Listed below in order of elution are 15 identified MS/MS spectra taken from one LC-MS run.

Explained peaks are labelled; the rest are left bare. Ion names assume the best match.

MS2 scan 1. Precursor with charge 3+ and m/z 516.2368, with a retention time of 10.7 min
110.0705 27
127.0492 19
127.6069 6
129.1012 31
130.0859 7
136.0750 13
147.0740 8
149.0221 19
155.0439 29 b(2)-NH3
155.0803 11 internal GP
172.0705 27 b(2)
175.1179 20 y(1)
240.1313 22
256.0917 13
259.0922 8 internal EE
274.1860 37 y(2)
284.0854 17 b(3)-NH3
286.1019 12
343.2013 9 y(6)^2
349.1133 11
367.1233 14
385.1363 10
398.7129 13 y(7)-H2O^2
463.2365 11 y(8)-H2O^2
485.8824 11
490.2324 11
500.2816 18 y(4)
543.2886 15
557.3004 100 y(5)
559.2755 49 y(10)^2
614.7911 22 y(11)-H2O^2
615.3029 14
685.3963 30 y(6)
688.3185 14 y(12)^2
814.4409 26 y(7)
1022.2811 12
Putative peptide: GNEESSEEKGPEVR
Conf.: firm, 99%
Modifications: none
Observed mass: 1545.689 Da

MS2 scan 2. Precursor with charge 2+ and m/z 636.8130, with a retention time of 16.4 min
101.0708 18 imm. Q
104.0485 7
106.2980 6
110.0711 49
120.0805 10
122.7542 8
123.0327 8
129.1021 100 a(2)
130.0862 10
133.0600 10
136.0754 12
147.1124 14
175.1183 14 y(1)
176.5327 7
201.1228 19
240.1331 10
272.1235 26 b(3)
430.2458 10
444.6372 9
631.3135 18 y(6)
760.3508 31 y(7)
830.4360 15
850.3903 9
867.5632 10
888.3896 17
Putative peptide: GVDLQENSPASR
Conf.: good, 90%
Modifications: none
Observed mass: 1271.611 Da

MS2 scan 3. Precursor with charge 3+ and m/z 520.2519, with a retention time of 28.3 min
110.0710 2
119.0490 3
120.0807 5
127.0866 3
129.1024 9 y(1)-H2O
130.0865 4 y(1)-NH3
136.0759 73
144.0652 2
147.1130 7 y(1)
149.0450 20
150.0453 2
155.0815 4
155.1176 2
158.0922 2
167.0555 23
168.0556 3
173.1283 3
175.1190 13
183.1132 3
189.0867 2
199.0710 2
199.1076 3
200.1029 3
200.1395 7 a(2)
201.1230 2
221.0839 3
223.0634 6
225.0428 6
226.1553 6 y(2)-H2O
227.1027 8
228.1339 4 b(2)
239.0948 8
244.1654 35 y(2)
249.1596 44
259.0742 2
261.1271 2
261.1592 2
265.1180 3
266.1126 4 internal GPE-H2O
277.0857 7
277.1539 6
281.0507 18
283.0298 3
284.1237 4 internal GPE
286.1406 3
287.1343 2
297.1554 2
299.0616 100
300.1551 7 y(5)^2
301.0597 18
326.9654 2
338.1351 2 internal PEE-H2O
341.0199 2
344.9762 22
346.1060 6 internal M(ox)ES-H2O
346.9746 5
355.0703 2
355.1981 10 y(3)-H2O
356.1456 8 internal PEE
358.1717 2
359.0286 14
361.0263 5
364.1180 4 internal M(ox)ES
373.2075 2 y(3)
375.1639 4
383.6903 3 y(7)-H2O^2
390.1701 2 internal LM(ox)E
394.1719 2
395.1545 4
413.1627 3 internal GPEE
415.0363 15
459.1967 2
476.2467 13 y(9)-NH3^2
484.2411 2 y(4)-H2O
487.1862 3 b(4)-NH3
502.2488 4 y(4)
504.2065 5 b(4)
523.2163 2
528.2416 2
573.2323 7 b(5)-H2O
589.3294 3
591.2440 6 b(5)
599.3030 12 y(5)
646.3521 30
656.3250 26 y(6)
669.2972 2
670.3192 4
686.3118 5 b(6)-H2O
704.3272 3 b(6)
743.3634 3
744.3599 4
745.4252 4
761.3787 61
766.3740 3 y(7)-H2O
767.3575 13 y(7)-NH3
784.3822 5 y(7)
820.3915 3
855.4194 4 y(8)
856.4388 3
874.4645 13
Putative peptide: NLM(ox)ESLAQGPEEPK
Conf.: firm, 99%
Modifications: oxidation on M3
Observed mass: 1557.734 Da
Probably co-isolated: YLDGLTAER, charge 2, m/z 519.27; its peaks: 175.1190 is y(1), 277.1539 is b(2), 589.3294 is y(5), 646.3521 is y(6), 761.3787 is y(7), 874.4645 is y(8)

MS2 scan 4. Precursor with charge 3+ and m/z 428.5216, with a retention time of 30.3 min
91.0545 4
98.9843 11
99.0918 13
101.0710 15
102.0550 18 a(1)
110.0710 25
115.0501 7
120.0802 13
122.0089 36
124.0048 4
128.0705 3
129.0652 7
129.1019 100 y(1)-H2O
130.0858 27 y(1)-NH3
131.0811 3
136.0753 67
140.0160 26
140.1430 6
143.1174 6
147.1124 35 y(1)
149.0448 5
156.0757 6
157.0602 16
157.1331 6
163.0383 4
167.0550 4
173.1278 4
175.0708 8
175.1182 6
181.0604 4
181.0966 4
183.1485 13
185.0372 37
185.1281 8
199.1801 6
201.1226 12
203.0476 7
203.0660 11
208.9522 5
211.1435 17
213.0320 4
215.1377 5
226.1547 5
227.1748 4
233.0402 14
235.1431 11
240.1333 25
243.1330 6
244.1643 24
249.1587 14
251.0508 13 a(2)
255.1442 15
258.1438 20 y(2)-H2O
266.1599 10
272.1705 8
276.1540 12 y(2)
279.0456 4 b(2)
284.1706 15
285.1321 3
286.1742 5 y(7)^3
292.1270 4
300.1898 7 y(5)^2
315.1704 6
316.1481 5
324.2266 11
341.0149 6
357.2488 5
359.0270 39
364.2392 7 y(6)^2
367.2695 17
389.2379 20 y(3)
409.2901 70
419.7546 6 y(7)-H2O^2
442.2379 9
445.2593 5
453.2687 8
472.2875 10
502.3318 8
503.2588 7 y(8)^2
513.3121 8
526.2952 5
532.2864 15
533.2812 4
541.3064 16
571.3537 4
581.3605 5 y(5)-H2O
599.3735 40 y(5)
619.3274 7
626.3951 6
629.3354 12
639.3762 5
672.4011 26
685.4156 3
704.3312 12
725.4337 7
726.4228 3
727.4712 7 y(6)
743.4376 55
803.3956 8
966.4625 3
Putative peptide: EC[+45.9877]C[+45.9877]EKPLLEK
Conf.: good, 90%
Observed mass: 1282.543 Da

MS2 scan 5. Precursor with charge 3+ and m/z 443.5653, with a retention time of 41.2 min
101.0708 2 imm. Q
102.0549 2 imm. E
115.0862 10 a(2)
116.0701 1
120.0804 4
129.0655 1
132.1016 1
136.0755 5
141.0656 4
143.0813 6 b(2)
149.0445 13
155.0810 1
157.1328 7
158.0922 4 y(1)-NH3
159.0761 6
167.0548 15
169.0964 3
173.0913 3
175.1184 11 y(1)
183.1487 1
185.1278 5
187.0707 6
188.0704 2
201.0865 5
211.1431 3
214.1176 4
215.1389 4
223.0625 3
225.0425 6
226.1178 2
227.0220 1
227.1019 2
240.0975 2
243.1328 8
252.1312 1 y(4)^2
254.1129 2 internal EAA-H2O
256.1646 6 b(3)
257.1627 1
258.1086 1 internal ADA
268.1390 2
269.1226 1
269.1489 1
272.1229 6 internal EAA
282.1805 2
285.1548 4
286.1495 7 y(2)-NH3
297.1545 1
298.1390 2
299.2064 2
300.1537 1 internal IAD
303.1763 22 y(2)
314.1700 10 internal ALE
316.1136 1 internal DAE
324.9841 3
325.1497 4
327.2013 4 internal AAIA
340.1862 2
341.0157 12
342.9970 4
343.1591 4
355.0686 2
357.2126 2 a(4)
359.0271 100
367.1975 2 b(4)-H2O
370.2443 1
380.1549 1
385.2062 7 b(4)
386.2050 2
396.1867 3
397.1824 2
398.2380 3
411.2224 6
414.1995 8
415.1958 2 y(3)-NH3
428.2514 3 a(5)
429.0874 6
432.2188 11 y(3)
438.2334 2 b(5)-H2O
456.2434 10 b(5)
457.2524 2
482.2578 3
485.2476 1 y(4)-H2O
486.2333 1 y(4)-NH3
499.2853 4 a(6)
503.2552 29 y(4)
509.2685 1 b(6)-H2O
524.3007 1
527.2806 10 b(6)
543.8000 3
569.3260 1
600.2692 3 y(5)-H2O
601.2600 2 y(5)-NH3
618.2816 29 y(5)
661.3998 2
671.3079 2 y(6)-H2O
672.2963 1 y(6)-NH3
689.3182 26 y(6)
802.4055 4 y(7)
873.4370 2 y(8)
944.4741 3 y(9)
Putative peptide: AALEAAIADAEQR
Conf.: firm, 99%
Modifications: none
Observed mass: 1327.674 Da

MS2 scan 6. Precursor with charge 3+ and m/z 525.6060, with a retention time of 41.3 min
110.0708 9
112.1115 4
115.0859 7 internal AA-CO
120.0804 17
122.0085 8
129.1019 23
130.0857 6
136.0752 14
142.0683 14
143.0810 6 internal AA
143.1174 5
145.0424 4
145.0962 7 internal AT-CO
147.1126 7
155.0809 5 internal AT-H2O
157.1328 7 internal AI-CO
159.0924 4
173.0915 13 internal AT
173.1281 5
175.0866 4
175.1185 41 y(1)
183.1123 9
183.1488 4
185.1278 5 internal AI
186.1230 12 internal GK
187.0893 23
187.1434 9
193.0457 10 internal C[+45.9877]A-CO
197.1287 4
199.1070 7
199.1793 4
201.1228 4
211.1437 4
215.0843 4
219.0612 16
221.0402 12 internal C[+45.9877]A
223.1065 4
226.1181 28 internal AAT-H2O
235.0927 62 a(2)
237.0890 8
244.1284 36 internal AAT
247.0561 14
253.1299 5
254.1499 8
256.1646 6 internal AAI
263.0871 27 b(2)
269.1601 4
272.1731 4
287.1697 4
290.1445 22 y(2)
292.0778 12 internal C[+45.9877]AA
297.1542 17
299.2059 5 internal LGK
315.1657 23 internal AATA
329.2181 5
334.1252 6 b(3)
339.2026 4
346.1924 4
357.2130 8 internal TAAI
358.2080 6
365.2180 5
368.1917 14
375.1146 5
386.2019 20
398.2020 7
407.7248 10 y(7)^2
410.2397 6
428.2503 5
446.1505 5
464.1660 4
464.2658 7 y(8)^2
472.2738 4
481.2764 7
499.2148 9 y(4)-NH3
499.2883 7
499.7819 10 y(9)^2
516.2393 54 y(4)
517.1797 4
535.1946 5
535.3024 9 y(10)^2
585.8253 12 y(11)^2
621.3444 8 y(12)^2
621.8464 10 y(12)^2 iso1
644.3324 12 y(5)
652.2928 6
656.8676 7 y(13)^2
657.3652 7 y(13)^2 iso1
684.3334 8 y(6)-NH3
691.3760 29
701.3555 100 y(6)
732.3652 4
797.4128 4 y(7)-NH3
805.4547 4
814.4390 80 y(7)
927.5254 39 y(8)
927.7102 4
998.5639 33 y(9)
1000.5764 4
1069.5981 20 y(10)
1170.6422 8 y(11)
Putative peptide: LC[+45.9877]AATAAILGKPEDR
Conf.: good, 90%
Observed mass: 1573.796 Da

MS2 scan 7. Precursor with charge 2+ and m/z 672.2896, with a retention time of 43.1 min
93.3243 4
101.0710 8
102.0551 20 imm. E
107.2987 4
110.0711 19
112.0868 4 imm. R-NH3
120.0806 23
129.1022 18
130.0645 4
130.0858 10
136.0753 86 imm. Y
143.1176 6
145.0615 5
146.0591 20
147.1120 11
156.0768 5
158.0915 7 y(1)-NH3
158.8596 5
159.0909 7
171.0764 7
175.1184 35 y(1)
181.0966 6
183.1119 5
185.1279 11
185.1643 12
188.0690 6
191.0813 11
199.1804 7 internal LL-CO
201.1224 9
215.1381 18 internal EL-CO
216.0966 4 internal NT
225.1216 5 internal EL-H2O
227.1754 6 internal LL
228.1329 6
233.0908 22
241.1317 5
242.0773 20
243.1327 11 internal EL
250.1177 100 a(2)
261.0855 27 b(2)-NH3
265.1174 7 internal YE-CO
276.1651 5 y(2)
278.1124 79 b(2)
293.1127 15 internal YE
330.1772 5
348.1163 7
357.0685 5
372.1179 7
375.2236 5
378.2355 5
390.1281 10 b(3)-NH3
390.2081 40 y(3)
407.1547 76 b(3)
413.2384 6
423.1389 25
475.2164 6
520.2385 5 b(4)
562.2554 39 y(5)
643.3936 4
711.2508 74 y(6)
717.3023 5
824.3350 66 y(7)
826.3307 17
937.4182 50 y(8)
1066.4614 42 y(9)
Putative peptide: NYELLC[+45.9877]GDNTR
Conf.: good, 90%
Observed mass: 1342.565 Da

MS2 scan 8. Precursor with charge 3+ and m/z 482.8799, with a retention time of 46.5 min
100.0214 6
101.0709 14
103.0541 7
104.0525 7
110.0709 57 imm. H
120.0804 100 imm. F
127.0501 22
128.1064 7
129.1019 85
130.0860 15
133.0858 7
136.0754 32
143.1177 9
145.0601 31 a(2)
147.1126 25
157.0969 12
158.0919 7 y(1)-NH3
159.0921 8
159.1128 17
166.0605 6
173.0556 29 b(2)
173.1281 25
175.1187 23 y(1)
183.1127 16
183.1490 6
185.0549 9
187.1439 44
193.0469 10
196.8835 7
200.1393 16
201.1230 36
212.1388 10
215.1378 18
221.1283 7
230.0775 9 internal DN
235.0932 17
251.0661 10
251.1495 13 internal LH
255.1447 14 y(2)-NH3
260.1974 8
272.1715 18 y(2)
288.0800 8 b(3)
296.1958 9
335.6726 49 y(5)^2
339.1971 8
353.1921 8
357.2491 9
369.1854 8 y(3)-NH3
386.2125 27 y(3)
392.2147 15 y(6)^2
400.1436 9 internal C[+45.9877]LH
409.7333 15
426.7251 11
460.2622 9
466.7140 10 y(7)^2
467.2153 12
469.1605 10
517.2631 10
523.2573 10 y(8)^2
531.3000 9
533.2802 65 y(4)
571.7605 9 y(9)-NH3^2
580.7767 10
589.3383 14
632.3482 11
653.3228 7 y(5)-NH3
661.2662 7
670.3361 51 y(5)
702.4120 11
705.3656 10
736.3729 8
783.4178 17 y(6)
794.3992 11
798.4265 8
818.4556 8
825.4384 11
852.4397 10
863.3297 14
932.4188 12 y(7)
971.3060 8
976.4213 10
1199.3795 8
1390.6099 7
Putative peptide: DGDNLC[+45.9877]LHFNPR
Conf.: good, 90%
Observed mass: 1445.618 Da

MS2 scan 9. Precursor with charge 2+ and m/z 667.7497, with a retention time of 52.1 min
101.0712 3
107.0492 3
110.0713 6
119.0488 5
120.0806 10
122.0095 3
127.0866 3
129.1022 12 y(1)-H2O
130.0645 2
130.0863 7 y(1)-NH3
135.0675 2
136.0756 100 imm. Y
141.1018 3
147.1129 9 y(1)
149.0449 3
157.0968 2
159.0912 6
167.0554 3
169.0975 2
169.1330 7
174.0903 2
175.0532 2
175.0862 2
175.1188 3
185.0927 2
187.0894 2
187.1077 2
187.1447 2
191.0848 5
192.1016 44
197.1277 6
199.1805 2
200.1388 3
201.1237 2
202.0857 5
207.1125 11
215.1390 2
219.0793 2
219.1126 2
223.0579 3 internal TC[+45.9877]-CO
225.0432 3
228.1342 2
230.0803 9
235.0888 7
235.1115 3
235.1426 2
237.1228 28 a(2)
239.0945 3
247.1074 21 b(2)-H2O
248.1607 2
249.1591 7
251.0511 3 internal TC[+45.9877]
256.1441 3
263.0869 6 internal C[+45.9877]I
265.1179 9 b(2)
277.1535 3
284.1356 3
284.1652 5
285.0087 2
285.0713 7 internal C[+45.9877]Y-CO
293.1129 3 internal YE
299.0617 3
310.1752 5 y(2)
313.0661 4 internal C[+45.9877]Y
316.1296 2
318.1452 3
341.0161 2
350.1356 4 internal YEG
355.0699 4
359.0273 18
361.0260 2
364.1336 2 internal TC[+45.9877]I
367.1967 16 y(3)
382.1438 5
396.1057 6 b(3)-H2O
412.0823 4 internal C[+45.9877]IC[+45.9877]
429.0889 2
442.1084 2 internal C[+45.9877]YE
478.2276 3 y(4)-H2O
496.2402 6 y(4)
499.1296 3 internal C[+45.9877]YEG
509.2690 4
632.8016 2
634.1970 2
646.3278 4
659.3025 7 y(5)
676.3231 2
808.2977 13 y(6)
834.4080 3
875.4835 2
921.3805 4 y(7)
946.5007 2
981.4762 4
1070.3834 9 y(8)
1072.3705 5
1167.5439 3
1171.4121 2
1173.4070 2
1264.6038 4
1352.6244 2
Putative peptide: YTC[+45.9877]IC[+45.9877]YEGYK
Conf.: good, 90%
Observed mass: 1333.485 Da

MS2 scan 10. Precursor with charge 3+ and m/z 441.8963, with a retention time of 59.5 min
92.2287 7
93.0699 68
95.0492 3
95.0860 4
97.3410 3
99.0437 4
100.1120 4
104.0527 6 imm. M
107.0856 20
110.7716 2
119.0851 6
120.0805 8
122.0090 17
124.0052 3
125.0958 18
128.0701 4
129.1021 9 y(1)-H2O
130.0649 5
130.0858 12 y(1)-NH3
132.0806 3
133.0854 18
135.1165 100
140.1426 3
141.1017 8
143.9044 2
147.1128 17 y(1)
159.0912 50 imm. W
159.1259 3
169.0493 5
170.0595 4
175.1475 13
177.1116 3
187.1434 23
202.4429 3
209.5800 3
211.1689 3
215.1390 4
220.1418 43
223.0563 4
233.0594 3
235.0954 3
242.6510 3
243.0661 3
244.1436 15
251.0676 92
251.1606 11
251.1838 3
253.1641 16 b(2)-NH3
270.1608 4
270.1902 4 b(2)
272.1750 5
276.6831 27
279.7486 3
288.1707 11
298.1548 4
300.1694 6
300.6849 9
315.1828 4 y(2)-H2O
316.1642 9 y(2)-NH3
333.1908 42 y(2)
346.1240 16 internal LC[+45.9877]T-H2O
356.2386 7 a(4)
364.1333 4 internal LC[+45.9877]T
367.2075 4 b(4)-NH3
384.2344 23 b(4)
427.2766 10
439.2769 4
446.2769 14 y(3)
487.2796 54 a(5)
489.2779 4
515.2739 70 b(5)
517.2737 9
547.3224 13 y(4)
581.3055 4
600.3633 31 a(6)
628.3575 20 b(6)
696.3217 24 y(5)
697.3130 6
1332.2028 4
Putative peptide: LRGGMLC[+45.9877]TLWK
Conf.: good, 90%
Observed mass: 1322.667 Da

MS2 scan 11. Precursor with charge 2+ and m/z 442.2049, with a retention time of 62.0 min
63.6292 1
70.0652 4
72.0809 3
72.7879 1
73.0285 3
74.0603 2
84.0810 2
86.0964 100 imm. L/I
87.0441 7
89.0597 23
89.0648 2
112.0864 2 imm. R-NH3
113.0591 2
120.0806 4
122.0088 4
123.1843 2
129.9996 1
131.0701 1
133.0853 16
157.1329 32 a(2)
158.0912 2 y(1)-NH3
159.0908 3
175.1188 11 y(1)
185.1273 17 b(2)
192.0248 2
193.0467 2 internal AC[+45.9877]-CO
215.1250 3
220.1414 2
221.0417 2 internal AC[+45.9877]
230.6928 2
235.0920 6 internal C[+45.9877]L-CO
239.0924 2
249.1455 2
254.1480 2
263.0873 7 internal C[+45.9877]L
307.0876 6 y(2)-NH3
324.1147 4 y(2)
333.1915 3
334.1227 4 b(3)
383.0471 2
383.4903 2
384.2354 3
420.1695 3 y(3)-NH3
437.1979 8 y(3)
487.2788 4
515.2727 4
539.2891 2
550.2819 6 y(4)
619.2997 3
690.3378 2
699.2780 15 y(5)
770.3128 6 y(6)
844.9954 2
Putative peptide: LAC[+45.9877]LLC[+45.9877]R
Conf.: good, 90%
Observed mass: 882.395 Da

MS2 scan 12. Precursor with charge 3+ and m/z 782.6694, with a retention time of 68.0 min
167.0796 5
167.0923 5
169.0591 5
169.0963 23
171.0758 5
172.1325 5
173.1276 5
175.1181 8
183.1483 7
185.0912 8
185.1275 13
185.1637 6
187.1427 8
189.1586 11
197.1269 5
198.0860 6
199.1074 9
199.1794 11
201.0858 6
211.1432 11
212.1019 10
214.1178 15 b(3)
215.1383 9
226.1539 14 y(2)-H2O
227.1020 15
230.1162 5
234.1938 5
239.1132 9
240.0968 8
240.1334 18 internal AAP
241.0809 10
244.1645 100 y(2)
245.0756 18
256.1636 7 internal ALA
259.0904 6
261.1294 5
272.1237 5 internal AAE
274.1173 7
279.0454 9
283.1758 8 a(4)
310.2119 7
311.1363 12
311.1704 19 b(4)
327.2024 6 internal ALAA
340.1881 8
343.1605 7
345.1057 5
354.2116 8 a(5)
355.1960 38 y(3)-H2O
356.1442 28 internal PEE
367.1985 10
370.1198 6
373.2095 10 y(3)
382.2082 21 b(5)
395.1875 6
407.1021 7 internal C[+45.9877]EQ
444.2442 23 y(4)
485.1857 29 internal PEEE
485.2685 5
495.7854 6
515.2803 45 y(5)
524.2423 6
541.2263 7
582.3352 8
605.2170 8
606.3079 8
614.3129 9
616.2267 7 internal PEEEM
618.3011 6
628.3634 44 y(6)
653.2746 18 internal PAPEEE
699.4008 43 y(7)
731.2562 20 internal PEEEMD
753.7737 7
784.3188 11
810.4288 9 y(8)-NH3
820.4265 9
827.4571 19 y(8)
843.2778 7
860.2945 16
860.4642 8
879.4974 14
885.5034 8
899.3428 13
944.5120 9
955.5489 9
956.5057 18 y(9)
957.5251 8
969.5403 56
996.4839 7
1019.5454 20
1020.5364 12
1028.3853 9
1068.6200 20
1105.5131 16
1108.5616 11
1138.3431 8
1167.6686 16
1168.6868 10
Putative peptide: AAAPAPEEEMDEC[+45.9877]EQALAAEPK
Conf.: good, 90%
Observed mass: 2344.986 Da

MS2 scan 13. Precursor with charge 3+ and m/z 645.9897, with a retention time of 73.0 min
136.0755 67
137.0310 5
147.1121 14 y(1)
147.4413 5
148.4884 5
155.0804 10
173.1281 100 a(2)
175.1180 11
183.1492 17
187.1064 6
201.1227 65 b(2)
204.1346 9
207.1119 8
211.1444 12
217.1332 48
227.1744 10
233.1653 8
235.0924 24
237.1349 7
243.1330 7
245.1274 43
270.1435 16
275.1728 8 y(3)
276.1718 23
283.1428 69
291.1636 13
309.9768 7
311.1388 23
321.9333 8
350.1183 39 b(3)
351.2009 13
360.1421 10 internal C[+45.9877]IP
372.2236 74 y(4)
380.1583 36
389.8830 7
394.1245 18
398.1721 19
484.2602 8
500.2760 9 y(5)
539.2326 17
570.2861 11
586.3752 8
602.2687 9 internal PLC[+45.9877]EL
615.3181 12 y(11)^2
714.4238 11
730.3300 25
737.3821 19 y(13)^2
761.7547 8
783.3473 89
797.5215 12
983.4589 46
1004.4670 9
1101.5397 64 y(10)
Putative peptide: SLC[+45.9877]IPFKPLC[+45.9877]ELQPGAK
Conf.: good, 90%
Observed mass: 1934.947 Da

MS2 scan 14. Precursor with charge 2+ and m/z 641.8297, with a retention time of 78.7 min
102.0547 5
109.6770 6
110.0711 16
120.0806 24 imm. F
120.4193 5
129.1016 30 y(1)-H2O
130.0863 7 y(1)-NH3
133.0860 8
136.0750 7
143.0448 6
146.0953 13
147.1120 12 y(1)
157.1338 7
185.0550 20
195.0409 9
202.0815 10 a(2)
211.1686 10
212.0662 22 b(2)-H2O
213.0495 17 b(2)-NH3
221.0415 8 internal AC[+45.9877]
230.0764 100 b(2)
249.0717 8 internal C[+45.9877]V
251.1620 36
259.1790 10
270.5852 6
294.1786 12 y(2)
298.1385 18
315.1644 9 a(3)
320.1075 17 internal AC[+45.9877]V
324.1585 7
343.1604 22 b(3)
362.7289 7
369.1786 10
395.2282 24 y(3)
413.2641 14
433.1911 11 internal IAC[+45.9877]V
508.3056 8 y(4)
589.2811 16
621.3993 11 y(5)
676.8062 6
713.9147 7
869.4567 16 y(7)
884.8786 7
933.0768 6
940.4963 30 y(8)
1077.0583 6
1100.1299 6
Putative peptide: DNIAC[+45.9877]VILTFK
Conf.: good, 90%
Observed mass: 1281.645 Da

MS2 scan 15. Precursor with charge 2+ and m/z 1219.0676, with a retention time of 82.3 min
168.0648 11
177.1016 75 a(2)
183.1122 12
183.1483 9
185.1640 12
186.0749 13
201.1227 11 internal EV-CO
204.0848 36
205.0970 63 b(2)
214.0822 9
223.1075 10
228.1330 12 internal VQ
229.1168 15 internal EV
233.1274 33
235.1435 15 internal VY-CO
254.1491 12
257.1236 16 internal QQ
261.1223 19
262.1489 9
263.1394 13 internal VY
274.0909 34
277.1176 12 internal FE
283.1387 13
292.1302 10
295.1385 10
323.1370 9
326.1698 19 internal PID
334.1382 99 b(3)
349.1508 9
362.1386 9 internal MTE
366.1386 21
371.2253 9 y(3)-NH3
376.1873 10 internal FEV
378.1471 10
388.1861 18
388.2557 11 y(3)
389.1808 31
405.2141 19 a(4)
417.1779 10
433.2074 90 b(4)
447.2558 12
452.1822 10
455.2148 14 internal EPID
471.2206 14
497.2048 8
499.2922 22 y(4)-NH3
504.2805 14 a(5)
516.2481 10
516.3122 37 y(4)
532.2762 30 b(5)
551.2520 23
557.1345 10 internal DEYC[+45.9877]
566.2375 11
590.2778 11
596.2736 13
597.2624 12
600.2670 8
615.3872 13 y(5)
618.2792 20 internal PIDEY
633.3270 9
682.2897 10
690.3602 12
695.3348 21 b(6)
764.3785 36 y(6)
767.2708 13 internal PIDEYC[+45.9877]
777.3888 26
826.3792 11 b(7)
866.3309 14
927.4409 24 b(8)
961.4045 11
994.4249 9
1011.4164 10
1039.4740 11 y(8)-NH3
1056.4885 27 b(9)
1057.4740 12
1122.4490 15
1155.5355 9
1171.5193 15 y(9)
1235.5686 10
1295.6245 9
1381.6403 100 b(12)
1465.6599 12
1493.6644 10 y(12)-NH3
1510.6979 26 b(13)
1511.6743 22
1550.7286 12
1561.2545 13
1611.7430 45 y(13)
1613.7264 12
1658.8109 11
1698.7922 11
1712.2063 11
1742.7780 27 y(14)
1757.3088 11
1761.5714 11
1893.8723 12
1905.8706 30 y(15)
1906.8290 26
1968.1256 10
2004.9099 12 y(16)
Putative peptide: GFEVVYMTEPIDEYC[+45.9877]VQQLK
Conf.: good, 90%
Observed mass: 2436.121 Da

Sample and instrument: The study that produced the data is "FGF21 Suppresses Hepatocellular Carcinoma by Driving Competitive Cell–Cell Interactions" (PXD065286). This one is from Canis lupus familiaris. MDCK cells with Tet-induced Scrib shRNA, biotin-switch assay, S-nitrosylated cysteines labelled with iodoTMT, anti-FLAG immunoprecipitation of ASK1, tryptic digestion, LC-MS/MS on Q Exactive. Recorded for this sample: strain: MDCK; material: cells; genotype: FLAG-tagged ASK1 stable expression with tetracycline-inducible Scrib shRNA; extract: biotin switch, anti-FLAG immunoprecipitation of ASK1, trypsin digest. The proteins had been digested by trypsin. These spectra were measured on Q Exactive.